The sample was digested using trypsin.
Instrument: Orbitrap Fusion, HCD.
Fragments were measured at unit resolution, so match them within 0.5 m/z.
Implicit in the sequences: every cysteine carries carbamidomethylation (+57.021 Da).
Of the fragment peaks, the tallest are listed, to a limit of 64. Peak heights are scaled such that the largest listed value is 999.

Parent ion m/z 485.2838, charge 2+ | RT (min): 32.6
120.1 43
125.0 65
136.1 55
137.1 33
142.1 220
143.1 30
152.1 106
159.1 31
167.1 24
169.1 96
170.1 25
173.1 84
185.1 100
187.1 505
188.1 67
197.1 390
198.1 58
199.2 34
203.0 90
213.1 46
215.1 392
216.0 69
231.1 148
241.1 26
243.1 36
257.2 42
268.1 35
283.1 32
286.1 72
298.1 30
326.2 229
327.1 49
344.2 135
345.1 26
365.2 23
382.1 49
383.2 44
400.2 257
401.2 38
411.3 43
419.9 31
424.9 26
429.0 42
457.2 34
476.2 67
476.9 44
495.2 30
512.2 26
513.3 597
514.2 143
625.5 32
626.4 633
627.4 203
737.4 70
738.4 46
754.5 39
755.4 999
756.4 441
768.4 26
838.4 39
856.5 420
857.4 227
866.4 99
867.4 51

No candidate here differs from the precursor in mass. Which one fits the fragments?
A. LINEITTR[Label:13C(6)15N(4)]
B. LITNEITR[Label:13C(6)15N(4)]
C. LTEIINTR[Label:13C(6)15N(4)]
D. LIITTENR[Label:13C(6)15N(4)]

C
Matched b and y ions: 4 for A, 4 for B, 12 for C and 3 for D.

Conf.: 99%
Peak annotations:
185.1 y1
286.1 y2
400.2 y3
513.3 y4
257.2 y4^2
626.4 y5
755.4 y6
856.5 y7
215.1 b2
344.2 b3
457.2 b4
167.1 y1-18
268.1 y2-18
382.1 y3-18
495.2 y4-18
737.4 y6-18
838.4 y7-18
197.1 b2-18
326.2 b3-18
768.4 b7-17
187.1 a2
401.2 y3 isotope
514.2 y4 isotope
627.4 y5 isotope
756.4 y6 isotope
857.4 y7 isotope